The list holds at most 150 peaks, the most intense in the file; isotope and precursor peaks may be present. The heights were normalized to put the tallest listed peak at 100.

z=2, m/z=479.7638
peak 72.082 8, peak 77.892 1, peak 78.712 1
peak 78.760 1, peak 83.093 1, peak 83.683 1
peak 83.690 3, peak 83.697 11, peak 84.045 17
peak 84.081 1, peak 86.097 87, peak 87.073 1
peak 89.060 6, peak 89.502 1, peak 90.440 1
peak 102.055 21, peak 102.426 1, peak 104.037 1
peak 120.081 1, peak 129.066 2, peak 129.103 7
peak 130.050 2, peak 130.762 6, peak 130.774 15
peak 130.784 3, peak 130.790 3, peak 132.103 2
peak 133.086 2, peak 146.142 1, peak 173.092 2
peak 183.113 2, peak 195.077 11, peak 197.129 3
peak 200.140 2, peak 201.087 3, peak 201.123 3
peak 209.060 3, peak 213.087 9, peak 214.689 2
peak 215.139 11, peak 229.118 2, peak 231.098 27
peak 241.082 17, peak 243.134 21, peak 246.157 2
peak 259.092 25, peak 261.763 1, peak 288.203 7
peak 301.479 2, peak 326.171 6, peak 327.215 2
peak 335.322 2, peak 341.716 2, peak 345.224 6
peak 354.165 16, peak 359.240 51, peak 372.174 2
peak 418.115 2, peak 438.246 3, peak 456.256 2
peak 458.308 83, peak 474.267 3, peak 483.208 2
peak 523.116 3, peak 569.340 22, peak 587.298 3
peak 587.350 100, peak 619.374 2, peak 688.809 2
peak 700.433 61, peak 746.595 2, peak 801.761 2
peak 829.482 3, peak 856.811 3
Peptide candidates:
1. EELEVARL (very high, 99%)
Theoretical neutral mass: 957.5131 Da; Mass error: -0.1 ppm; Intensity explained: 79%; Neutral mass: 957.513 Da; Residues whose order the peaks leave open: none
Ion assignments:
  132.103 y1
  288.203 y2
  359.240 y3
  458.308 y4
  587.350 y5
  700.433 y6
  829.482 y7
  259.092 b2
  372.174 b3
  569.340 y5-H2O
  341.716 y6-H2O^2
  241.082 b2-H2O
  354.165 b3-H2O
  483.208 b4-H2O
  102.055 a1
  231.098 a2
  201.123 int EV-CO
  215.139 int EL-CO
  229.118 int EV
  243.134 int EL
  327.215 int VAR
  456.256 int EVAR
  72.082 immonium V
  84.045 immonium E-H2O
  86.097 immonium L/I

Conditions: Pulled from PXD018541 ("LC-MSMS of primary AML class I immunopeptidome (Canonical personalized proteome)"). Source organism: Homo sapiens. About 98 million thawed leukemic blasts were snap-frozen. MHC class I peptides were immunopurified and analysed by label-free LC-MS/MS on a Q Exactive HF, mostly in two technical replicates per sample. Conditions of this sample: material: leukemic blasts; clinical group: acute myeloid leukemia; extract: MHC class I peptides. These peptides were analyzed without prior protease digestion. What were the spectra measured on? Q Exactive HF.